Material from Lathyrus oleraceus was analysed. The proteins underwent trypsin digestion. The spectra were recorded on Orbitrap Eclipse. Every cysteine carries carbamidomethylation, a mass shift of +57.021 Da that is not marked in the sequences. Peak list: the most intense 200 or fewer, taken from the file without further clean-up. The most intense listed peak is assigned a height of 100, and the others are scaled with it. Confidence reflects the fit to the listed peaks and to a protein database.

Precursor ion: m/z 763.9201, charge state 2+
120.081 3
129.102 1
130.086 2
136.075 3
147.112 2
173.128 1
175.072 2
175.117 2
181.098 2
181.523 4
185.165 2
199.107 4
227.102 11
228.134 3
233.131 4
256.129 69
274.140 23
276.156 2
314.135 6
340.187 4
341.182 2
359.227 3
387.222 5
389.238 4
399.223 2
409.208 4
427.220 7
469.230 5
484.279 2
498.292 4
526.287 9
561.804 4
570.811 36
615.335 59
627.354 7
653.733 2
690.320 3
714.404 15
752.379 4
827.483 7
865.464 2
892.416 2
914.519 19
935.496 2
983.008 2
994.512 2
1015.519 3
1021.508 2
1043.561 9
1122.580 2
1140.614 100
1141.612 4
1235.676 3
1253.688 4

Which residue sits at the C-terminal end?
K, that is, lysine.

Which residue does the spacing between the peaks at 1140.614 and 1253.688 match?
Peak-to-peak difference 113.074; matches leucine or isoleucine (L/I), residue mass 113.084.

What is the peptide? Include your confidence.
SSVLPESIVPELEK (confidence 0.99)

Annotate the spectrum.
y1+	147.112
y2+	276.156
y3+	389.238
y5+	615.335
y6+	714.404
y7+	827.483
y8+	914.519
y9+	1043.561
y10+	1140.614
y10++	570.811
y11+	1253.688
y11++	627.354
b2+	175.072
b3+	274.140
b4+	387.222
b5+	484.279
y1-H2O+	129.102
y1-NH3+	130.086
y10-H2O++	561.804
y11-H2O+	1235.676
b3-H2O+	256.129
a4+	359.227
int PE-CO	199.107
int PE	227.102
int PES	314.135
int LPE	340.187
int LPES	427.220
int PELE	469.230
int PESIV	526.287
y10+ 13C	1141.612